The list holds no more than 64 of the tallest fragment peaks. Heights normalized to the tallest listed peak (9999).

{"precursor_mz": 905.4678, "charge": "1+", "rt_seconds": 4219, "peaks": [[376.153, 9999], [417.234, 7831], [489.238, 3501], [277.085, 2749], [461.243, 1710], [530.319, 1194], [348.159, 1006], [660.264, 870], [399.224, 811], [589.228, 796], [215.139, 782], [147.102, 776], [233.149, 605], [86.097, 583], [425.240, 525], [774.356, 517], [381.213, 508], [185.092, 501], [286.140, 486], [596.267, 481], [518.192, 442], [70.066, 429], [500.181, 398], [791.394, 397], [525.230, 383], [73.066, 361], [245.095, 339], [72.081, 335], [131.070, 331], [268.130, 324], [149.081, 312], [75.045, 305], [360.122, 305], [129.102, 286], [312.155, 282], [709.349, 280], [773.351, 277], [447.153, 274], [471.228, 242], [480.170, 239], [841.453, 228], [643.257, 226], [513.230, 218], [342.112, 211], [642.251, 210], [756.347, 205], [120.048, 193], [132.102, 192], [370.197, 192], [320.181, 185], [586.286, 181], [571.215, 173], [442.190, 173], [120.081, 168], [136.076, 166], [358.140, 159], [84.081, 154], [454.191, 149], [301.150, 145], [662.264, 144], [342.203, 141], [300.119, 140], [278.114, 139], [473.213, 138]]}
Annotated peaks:
mz,ion
132.102,y1 +L
233.149,y2 +T
320.181,y3 +S
417.234,y4 +P
530.319,y5 +I
277.085,b2 +M(+15.99)E
376.153,b3 +V
489.238,b4 +I
586.286,b5 +P
215.139,y2-H2O
399.224,y4-H2O
312.155,b3-CH4SO
425.240,b4-CH4SO
471.228,b4-H2O
120.048,a1
348.159,a3
461.243,a4
185.092,internal PS
268.130,internal PST-H2O
286.140,internal PST
342.203,internal EVI
70.066,Imm-P
72.081,Imm-V
86.097,Imm-L/I
Sequences that fit:
- M(+15.99)EVIPSTL 99%
PTMs: oxidation on M1
Formula: C39H68N8O14S
Calculated monoisotopic mass: 904.4576 Da
Backbone bonds with an ion: 6 of 7
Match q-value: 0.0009
Protein: T-complex protein 1 subunit delta (CCT4, P50991)
Position in protein: 458-465
Order not fixed by the main ion series: M1-E2

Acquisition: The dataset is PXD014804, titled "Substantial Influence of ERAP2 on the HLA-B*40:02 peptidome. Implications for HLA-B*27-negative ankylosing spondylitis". The sample under study is from Homo sapiens. Recorded for this sample: strain: HMy2.C1R transfected with HLA-B*40:02; material: B lymphoblastoid cells; extract: HLA class I-bound peptides (W6/32 immunoaffinity, acid elution). Prep note: protease digestion skipped. The instrument was Q Exactive, and the fragmentation method was HCD.